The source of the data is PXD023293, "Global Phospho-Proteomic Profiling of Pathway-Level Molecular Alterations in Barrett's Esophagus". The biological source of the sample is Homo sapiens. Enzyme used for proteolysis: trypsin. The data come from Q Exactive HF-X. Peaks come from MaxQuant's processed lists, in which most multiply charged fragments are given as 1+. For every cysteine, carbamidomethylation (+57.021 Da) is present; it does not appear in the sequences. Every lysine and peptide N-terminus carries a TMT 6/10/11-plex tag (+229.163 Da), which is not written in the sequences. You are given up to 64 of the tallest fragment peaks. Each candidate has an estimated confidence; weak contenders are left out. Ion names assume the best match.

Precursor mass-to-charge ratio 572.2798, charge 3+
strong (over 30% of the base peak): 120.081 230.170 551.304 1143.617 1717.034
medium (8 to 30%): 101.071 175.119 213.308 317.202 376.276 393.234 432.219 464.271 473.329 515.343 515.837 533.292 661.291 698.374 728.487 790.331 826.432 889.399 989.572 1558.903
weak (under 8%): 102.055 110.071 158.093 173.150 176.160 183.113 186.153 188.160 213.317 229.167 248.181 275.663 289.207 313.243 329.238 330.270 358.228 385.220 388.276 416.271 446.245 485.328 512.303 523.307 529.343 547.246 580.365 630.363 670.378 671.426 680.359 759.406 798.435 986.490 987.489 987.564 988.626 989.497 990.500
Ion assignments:
230.170 → whole tag
120.081 → imm F
551.304 → b3
533.292 → b3-H2O
175.119 → y1
698.374 → b4
464.271 → b2
661.291 → y5
432.219 → y3
790.331 → y6
826.432 → b5
101.071 → imm Q
393.234 → b1
889.399 → y7
523.307 → a3
670.378 → a4
158.093 → y1-NH3
798.435 → a5
547.246 → y4
680.359 → b4-H2O
102.055 → imm E
Best hit: YASFQVENDQER
Confidence: 99%
Modified residues: only the fixed ones; Molecular formula: C71[13C]4H112N19[15N]O26; Precursor mass error: +0.8 ppm; Matched intensity: 49%; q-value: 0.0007; Taxon: Homo sapiens; Residues the ladder does not order: Q10-E11